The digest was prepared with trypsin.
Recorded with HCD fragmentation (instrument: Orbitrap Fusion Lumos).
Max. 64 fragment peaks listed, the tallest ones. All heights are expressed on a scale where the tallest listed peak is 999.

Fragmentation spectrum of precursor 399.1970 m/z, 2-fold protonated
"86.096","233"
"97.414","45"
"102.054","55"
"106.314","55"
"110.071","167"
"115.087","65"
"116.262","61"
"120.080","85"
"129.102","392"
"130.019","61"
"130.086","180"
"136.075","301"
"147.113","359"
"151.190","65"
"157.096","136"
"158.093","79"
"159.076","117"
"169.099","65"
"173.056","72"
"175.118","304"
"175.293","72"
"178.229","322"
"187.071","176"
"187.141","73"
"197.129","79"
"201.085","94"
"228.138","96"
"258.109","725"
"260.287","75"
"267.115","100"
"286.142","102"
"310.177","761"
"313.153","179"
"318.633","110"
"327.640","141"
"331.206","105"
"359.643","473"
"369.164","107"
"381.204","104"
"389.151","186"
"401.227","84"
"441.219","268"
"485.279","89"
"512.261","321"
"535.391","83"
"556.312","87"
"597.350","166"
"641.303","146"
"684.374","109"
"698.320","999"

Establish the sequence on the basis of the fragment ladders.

Precursor record: m/z 399.1970 | charge 2+ | neutral mass 796.379 Da.

y series (read from the C-terminus; start 19.018, water plus a proton):
y1 147.113: +128.095 = K
y2 310.177: +163.064 = Y
y3 441.219: +131.042 = M
y4 512.261: +71.042 = A
y5 641.303: +129.042 = E
y6 698.320: +57.017 = G
Going from the last y ion to the whole peptide (MH+): 99.07 = V

b ladder as read from the N-terminus, with a proton (1.007) as the base:
b ion 157.096: +156.089 = a gap, perhaps R, or G + V
b ion 286.142: +129.046 = E

The matching peptide is VGEAMYK; 796.379 Da is its calculated mass.

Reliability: confident, 99%
Peak annotations: 147.113 y1; 310.177 y2; 441.219 y3; 512.261 y4; 641.303 y5; 698.320 y6; 157.096 b2; 286.142 b3; 130.086 y1-NH3; 129.102 a2; 159.076 int GE-CO; 187.071 int GE; 258.109 int GEA; 389.151 int GEAM; 102.054 E immonium; 136.075 Y immonium